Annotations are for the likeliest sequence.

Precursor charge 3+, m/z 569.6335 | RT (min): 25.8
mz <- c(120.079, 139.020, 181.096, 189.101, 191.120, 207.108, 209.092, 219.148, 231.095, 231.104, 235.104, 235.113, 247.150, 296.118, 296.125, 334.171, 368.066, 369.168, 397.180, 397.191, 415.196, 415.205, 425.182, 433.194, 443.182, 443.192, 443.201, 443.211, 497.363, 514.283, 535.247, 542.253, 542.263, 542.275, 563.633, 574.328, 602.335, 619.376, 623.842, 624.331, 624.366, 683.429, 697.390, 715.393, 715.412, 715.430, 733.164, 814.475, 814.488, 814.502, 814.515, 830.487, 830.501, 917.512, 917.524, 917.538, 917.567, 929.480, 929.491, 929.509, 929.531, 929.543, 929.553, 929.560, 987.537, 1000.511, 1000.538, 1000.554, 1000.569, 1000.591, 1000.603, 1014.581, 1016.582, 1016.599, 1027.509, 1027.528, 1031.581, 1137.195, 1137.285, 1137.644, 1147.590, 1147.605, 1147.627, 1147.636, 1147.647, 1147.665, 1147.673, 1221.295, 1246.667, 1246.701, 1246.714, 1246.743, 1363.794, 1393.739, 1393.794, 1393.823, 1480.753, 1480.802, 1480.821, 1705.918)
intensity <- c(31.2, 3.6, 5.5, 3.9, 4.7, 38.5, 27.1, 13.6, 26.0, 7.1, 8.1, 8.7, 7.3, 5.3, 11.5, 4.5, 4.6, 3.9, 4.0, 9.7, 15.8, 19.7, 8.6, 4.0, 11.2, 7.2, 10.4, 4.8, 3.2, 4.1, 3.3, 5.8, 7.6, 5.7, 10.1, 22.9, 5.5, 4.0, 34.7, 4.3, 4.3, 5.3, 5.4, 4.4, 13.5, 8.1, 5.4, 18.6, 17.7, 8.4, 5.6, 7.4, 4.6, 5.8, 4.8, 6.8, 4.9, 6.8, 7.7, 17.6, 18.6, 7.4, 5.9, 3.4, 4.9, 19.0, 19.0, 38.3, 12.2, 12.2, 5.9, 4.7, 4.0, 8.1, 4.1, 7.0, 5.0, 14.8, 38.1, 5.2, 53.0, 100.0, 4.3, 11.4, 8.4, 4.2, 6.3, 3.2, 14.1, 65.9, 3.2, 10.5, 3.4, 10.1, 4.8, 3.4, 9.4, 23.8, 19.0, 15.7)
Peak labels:
231.10: y2
602.34: y5
715.41: y6
814.48: y7
929.51: y8
1000.54: y9
1147.61: y10
574.33: y10++
1246.67: y11
623.84: y11++
1393.74: y12
697.39: y12++
1480.80: y13
209.09: b2-H2O
296.13: b3-H2O
443.19: b4-H2O
542.26: b5-H2O
563.63: prec-H2O+++
334.17: internal SFV
120.08: imm(F)
First choice: EPSFVFADVIRKSPD (high, 99%)
Modified residues: none
Formula: C78H119N19O24
Theoretical neutral mass: 1705.8675 Da
Precursor error: +6.5 ppm
Share of listed intensity explained: 34%
Cleavages seen: 10 of 14
Protein match: Semaphorin-4D (SEMA4D, Q92854)
Residues: 208-222
Observed mass: 1705.879 Da
Order not shown by the fragments: E1-P2, R11-S13, P14-D15

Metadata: The sample was prepared from Homo sapiens. Prep note: protease digestion skipped. Instrument used: TripleTOF 5600.